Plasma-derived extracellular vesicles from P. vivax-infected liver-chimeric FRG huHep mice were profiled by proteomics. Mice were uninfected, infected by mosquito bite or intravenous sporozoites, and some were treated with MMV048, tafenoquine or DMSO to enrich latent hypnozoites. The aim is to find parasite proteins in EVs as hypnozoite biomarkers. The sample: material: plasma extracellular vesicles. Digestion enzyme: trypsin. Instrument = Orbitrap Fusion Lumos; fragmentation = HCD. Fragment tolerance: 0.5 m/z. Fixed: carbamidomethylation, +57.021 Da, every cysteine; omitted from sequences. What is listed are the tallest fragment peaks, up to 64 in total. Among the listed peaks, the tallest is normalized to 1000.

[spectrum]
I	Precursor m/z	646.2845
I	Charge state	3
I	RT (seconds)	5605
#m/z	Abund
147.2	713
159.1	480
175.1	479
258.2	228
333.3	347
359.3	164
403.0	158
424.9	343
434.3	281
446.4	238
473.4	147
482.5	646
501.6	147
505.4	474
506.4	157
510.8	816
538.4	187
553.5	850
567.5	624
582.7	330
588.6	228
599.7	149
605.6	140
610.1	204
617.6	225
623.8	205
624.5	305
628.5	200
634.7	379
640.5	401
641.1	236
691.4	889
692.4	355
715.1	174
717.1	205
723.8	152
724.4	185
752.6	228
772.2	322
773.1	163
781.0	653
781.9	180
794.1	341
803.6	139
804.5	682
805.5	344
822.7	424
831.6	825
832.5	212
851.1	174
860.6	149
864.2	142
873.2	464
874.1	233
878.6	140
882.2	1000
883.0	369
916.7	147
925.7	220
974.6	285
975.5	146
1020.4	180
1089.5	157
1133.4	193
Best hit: SSTTNGFDDGIIWATWK and a calcium ion in place of two protons (+37.947 Da), position not fixed by the fragments (0.90)
Annotated peaks:
* 147.2 = y1
* 159.1 = immonium W
* 175.1 = b2
* 258.2 = b3-H2O
* 333.3 = y2
* 359.3 = b4-H2O
* 403.0 = y6++
* 424.9 = b8++
* 434.3 = y3
* 473.4 = b9-H2O++ or b5-H2O
* 482.5 = b9++
* 505.4 = y4
* 506.4 = y4 iso1
* 510.8 = b10++
* 567.5 = b11++
* 623.8 = b12++
* 640.5 = precursor-H2O+++
* 691.4 = y5
* 692.4 = y5 iso1
* 717.1 = b13++
* 723.8 = y12++
* 752.6 = b14++
* 781.0 = y13++
* 794.1 = b15-H2O++
* 804.5 = y6
* 805.5 = y6 iso1
* 831.6 = y14++
* 882.2 = y15++
* 925.7 = y16++
* 974.6 = y8
* 975.5 = y8 iso1
* 1020.4 = b10
* 1089.5 = y9
* 1133.4 = b11